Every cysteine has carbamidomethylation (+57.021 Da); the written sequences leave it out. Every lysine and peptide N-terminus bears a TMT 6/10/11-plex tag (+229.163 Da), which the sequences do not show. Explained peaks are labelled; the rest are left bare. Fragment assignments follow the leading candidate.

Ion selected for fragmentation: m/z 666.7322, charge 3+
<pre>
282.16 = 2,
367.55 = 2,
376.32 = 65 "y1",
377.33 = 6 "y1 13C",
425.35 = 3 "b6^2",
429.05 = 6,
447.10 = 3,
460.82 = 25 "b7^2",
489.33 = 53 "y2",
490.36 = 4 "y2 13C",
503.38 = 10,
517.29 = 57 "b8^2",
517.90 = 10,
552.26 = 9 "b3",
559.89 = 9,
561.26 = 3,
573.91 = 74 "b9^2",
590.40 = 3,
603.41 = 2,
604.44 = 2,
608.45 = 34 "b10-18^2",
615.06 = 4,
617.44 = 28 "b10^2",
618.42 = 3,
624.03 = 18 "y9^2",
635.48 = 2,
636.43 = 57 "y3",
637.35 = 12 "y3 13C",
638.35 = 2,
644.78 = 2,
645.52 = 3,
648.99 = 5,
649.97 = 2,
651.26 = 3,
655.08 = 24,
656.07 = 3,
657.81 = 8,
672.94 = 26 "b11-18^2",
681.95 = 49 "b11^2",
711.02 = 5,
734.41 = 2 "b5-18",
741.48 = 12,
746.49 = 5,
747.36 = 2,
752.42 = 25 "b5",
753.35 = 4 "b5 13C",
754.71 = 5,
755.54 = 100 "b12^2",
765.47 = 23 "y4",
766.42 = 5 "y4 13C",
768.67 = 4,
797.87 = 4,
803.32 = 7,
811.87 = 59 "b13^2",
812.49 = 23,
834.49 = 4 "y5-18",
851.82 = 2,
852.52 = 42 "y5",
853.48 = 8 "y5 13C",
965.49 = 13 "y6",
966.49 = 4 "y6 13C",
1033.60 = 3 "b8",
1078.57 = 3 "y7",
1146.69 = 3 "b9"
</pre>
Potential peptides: {"QGHISPALLSEFLK": "99%"}
Modifications: only the fixed ones | Chemical formula: C87[13C]8H154N20[15N]2O24 | Calculated mass: 1997.1715 Da | Precursor mass error: +1.6 ppm | Bonds covered: 10 of 13 | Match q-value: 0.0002 | Protein match: Cytochrome b5 reductase 4 (CYB5R4, Q7L1T6) | Position in protein: 467-480 | Species: Homo sapiens | Precursor neutral mass: 1997.175 Da | Stretches of unproven order: Q1-H3, I4-S5

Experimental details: Organism of origin: Homo sapiens. The sample: run type: fraction series; strain: Jurkat; material: cells; health: T-cell acute lymphoblastic leukemia cell line; time: 4 hours; tmt channels: vehicle (DMSO) x3, ALV1 1 µM, ALV2 1 µM; fraction: 1. Digestion protease: trypsin. Instrument and fragmentation method: Orbitrap Fusion Lumos, CID. Fragment m/z values are accurate only to about 0.5.